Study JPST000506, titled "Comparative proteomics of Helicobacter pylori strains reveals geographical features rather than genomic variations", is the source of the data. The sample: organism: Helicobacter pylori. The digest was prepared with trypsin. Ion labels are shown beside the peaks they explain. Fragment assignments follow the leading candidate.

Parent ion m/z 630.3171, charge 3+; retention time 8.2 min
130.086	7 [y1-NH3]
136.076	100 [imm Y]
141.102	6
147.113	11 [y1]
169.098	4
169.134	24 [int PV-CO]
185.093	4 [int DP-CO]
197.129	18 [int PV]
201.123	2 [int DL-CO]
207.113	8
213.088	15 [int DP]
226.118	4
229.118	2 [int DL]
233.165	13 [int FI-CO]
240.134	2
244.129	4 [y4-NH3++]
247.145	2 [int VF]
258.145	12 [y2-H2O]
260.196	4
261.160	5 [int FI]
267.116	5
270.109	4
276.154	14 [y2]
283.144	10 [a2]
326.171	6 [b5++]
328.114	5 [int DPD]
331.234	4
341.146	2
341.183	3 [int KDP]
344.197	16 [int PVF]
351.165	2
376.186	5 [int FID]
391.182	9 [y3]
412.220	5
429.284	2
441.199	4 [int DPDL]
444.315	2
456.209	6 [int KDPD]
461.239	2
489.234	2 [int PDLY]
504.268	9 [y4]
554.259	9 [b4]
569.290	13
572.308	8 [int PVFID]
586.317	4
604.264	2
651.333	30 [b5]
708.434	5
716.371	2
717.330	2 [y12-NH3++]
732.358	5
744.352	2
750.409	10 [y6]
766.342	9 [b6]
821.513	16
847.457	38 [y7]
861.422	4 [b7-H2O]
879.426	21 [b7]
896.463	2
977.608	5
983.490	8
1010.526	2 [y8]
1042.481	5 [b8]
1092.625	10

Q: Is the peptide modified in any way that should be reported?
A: No.

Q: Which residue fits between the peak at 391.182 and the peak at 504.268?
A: A difference of 113.086 is observed; it matches leucine or isoleucine (L/I), residue mass 113.084.

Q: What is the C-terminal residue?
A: Lysine [K].

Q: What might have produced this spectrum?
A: YFKDPDLYPVFIDEK
Posterior probability: 99%

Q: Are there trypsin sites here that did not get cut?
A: Total missed: 1 (after K3).

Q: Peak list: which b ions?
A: b4, b5, b6, b7 and b8.